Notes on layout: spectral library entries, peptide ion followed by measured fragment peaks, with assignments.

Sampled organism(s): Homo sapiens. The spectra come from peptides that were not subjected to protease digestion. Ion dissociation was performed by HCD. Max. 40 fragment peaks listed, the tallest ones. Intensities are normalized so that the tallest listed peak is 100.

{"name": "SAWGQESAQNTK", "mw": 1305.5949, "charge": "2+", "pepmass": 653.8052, "mz": [110.07, 129.10, 147.11, 159.08, 159.09, 178.27, 187.09, 345.16, 355.07, 361.03, 362.20, 372.17, 402.18, 429.98, 444.21, 473.24, 490.26, 494.15, 533.88, 557.21, 561.30, 566.26, 575.26, 609.29, 635.73, 636.24, 648.33, 702.29, 772.35, 777.38, 888.41, 905.44, 928.40, 945.43, 962.46, 1000.40, 1092.45, 1148.53, 1189.75, 1204.88], "intensity": [10, 12, 7, 11, 100, 44, 13, 7, 8, 9, 12, 9, 13, 7, 7, 8, 14, 7, 7, 13, 11, 12, 7, 6, 13, 6, 37, 6, 6, 35, 19, 20, 6, 19, 85, 7, 7, 13, 8, 7], "annotation": ["", "y1-H2O+", "y1+", "b2+", "immonium W", "", "", "b3+", "", "", "y3+", "", "b4+", "", "y8-H2O++", "y4-NH3+", "y4+", "", "", "", "y5+", "y10-NH3++", "", "", "", "", "y6+", "", "", "y7+", "y8-NH3+", "y8+", "", "y9-NH3+", "y9+", "", "", "y10+", "", ""]}
Confidence in the match: 99%

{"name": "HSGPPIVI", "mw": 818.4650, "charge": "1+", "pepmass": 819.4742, "mz": [110.07, 120.08, 127.09, 129.10, 136.06, 136.08, 155.08, 178.27, 211.14, 225.10, 234.10, 242.11, 252.13, 280.20, 282.12, 308.20, 337.22, 339.17, 365.22, 407.27, 434.24, 436.29, 441.31, 452.25, 464.29, 473.07, 538.36, 543.31, 551.32, 561.31, 571.30, 589.31, 595.38, 660.38, 670.37, 688.38, 693.36, 723.38, 734.44, 801.46], "intensity": [40, 6, 7, 7, 14, 7, 13, 18, 9, 24, 6, 7, 21, 9, 8, 13, 28, 10, 26, 17, 7, 8, 13, 15, 39, 6, 100, 7, 14, 31, 12, 35, 12, 20, 14, 40, 9, 17, 13, 45], "annotation": ["immonium H", "", "internal GP-CO", "", "", "", "internal GP", "", "internal PI", "b2+", "", "internal SGP", "internal GPP", "", "b3+", "internal PPI", "", "internal SGPP", "internal GPPI", "internal PPIV", "", "", "y4+", "", "", "", "y5+", "", "", "a6+", "b6-H2O+", "b6+", "y6+", "a7+", "b7-H2O+", "b7+", "", "", "", "prec-H2O+"]}
Confidence in the match: 99%